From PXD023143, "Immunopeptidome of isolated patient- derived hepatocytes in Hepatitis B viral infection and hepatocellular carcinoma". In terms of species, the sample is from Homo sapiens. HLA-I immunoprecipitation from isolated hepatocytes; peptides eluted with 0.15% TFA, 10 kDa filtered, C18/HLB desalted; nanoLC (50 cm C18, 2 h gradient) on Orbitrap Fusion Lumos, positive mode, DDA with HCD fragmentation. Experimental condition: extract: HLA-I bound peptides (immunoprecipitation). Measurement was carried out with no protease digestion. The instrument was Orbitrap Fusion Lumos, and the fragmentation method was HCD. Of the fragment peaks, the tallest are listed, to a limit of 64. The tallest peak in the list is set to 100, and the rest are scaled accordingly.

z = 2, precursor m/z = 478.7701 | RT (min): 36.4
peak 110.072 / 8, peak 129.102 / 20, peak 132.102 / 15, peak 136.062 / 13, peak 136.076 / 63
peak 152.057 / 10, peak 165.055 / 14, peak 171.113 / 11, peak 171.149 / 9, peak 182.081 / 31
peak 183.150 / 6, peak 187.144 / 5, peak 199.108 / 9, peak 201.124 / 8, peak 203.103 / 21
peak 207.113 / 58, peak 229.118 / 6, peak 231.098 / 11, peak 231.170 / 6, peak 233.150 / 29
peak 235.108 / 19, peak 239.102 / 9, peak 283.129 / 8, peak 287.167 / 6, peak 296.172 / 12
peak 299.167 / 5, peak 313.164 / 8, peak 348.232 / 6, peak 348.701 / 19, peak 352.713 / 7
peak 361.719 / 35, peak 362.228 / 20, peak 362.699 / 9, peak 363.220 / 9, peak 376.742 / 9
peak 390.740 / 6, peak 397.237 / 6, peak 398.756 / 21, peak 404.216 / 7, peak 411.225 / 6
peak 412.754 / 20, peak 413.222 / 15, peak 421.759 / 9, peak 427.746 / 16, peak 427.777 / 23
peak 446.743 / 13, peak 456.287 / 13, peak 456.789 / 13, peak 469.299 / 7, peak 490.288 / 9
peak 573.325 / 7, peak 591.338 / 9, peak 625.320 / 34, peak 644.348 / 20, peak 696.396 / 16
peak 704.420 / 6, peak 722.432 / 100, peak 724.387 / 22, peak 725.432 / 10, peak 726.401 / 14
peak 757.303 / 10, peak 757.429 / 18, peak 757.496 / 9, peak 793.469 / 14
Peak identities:
| m/z | ion |
|---|---|
| 132.10 | y1 +L |
| 233.15 | y2 +T |
| 722.43 | y6 |
| 361.72 | y6 2+ |
| 793.47 | y7 +A |
| 397.24 | y7 2+ |
| 235.11 | b2 +YA |
| 625.32 | b5 +PRH |
| 313.16 | b5 2+ |
| 724.39 | b6 +V |
| 362.70 | b6 2+ |
| 413.22 | b7 2+ +T |
| 704.42 | y6-H2O |
| 352.71 | y6-H2O 2+ |
| 404.22 | b7-H2O 2+ |
| 207.11 | a2 |
| 696.40 | a6 |
| 201.12 | internal VT |
| 490.29 | internal PRHV |
| 591.34 | internal PRHVT |
| 110.07 | immonium H |
| 136.08 | immonium Y |
Proposed peptides:
- YAPRHVTL, confident
Modifications: none
Molecular formula: C44H69N13O11
Share of listed intensity explained: 49%
Bond coverage: 5 of 7
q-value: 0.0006
Organism: Homo sapiens